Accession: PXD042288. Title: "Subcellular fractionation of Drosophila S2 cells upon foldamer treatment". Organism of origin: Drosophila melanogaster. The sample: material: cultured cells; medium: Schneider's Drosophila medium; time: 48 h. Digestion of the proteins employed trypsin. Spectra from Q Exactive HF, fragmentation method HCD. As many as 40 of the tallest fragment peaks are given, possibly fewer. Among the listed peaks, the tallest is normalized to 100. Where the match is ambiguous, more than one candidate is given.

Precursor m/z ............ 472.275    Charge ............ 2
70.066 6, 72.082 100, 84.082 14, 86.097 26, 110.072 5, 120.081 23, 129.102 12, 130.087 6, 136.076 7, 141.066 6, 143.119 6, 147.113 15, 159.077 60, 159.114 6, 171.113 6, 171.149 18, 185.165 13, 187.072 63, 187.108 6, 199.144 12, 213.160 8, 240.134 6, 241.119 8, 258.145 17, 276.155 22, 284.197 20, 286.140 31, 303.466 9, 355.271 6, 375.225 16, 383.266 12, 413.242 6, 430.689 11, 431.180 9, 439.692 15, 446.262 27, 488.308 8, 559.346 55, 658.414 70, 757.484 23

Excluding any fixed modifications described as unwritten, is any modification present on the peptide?
Nope.

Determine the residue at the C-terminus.
Residue: lysine (K).

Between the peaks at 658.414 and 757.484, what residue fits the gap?
Gap: 99.070 | Match: valine (V) | Residue mass: 99.068

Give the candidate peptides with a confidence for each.
DAVVLAVEK [0.99]

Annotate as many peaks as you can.
72.082 = Imm-V, 84.082 = Imm-K-NH3, 86.097 = Imm-L/I, 129.102 = y1-H2O+, 130.087 = y1-NH3+, 143.119 = int AV-CO, 147.113 = y1+, 159.077 = a2+, 171.113 = int AV, 171.149 = int VV-CO, 185.165 = int VL-CO, 187.072 = b2+, 199.144 = int VV, 213.160 = int VL, 258.145 = a3+, 276.155 = y2+, 284.197 = int VLA, 286.140 = b3+, 375.225 = y3+, 383.266 = int AVVL, 413.242 = int LAVE, 446.262 = y4+, 559.346 = y5+, 658.414 = y6+, 757.484 = y7+

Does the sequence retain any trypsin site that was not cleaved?
Zero.

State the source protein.
Proteasome subunit alpha type-3 (Prosalpha7, Q9V5C6), residues 44 to 52.

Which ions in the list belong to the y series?
y1, y2, y3, y4, y5, y6 and y7.

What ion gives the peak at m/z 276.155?
The ion y2+ accounts for m/z 276.155: the last 2 residues (EK), charge 1+.